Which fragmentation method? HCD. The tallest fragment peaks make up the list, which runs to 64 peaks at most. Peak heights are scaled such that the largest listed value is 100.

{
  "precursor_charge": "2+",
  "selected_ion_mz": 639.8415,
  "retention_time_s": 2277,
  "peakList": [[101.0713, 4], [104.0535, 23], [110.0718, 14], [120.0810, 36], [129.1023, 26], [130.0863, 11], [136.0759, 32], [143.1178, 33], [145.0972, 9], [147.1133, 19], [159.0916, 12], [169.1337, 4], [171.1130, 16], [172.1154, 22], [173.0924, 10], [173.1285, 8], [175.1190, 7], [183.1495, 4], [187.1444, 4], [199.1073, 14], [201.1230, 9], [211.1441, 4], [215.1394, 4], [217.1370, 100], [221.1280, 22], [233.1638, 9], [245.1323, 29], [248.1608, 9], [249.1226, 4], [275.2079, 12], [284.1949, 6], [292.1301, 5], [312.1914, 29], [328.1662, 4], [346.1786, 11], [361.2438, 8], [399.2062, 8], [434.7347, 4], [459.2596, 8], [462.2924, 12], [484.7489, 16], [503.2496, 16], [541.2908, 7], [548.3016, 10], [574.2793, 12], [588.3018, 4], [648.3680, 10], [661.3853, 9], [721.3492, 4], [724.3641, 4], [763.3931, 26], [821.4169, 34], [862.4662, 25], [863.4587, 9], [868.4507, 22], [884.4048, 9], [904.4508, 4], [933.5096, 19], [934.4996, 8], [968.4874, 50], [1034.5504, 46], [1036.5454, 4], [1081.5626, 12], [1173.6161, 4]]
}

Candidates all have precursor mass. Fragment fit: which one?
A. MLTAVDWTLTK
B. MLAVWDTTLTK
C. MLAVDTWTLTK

Result: A, MLTAVDWTLTK.

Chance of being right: 0.99
Ion assignments:
| m/z | ion |
|---|---|
| 104.0535 | immonium M |
| 129.1023 | y1-H2O |
| 130.0863 | y1-NH3 |
| 147.1133 | y1 |
| 159.0916 | immonium W |
| 217.1370 | a2 |
| 245.1323 | b2 |
| 248.1608 | y2 |
| 328.1662 | b3-H2O |
| 346.1786 | b3 |
| 361.2438 | y3 |
| 399.2062 | b4-H2O |
| 462.2924 | y4 |
| 648.3680 | y5 |
| 763.3931 | y6 |
| 862.4662 | y7 |
| 933.5096 | y8 |
| 1034.5504 | y9 |